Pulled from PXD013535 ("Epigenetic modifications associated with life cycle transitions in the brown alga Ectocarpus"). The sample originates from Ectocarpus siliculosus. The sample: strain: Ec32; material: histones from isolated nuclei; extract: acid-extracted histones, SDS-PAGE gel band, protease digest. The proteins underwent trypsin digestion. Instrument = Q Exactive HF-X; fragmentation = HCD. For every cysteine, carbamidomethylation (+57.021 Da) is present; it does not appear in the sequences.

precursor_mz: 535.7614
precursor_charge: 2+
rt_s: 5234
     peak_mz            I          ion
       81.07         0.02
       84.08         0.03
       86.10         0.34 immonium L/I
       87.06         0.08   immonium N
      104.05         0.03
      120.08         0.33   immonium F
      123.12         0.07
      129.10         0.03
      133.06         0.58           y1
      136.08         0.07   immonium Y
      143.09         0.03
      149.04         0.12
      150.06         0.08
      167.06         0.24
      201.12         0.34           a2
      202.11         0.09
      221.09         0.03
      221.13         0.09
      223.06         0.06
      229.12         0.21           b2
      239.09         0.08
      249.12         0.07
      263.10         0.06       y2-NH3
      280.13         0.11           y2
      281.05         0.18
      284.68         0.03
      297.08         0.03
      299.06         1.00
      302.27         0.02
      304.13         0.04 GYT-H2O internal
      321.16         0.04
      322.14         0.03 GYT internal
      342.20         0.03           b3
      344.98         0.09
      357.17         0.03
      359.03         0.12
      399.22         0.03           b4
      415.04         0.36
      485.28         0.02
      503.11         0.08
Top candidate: DLLGAGYTFN
Confidence: 99%
Calculated mass: 1069.5080 Da
Backbone bonds with an ion: 5 of 9
Measured neutral mass: 1069.508 Da
Cleavage: one end was not made by the enzyme
Stretches of unproven order: D1-L2, A5-T8